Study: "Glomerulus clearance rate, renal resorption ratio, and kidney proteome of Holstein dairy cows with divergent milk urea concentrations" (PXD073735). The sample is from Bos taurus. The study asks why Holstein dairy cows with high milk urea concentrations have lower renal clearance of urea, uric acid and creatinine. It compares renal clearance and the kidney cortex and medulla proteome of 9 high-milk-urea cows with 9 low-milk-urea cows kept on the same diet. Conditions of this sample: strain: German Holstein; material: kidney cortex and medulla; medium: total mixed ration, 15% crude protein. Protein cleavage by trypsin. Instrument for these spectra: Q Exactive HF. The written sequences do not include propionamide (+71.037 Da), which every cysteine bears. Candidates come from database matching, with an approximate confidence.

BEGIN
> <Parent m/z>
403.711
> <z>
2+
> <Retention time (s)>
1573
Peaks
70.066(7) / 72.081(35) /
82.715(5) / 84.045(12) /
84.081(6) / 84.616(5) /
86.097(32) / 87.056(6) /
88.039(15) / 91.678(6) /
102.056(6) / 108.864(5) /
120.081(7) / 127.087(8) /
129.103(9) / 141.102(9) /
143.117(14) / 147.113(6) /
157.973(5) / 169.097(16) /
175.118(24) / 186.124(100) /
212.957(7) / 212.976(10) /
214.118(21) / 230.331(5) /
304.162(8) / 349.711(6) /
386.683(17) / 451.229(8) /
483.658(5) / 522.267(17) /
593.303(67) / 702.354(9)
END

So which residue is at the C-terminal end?
Arginine, symbol R.

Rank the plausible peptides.
1) NVAAFER - high

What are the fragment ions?
- 72.081: immonium V
- 84.045: immonium E-H2O
- 87.056: a1+
- 102.056: immonium E
- 120.081: immonium F
- 175.118: y1+
- 186.124: a2+
- 214.118: b2+
- 304.162: y2+
- 451.229: y3+
- 522.267: y4+
- 593.303: y5+

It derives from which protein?
Coenzyme Q10A (COQ10A, F6QTR5), residues 349 to 355.

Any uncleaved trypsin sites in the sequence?
Zero.

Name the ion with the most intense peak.
That's a2+ at m/z 186.124, in other words the first 2 residues (NV), charge 1+, minus CO.

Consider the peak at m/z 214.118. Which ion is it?
At m/z 214.118 the ion is b2+, which denotes the first 2 residues (NV), charge 1+.